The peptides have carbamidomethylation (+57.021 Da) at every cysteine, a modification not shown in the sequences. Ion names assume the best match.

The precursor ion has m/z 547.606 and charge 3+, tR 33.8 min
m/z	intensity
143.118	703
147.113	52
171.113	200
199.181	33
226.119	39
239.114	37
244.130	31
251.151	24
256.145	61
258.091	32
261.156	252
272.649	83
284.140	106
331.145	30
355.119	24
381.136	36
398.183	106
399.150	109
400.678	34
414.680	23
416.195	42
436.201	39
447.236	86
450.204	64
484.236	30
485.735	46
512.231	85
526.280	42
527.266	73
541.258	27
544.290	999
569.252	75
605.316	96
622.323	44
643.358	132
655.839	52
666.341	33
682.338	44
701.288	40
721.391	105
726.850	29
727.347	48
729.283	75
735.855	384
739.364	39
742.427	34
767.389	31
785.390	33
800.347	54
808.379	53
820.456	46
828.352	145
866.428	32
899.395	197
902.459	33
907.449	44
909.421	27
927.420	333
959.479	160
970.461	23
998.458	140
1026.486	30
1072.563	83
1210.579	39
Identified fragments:
147.113	y1
261.156	y2
447.236	y3
544.290	y4
272.649	y4++
643.358	y5
742.427	y6
902.459	y7
959.479	y8
1072.563	y9
605.316	y10++
655.839	y11++
735.855	y12++
785.390	y13++
171.113	b2
331.145	b3
569.252	b5
682.338	b6
739.364	b7
899.395	b8
998.458	b9
244.130	y2-NH3
526.280	y4-H2O
527.266	y4-NH3
726.850	y12-H2O++
727.347	y12-NH3++
143.118	a2
541.258	a5
970.461	a9
239.114	internal TH
251.151	internal HL
256.145	internal PW-CO
284.140	internal PW
398.183	internal PWN
416.195	internal GCVV
512.231	internal CTHL
Peptide call: AVCTHLGCVVPWNK, probability 99%
Elemental formula: C72H113N21O19S2 | Share of listed intensity explained: 74% | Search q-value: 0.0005 | Neutral mass: 1639.796 Da | Order taken from the database: none

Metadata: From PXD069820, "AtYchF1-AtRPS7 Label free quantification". Species of origin: Arabidopsis thaliana. Recorded for this sample: material: whole seedlings; time: 11 days old. Protease: trypsin. Mass spectrometer Orbitrap Fusion Lumos, fragmentation HCD.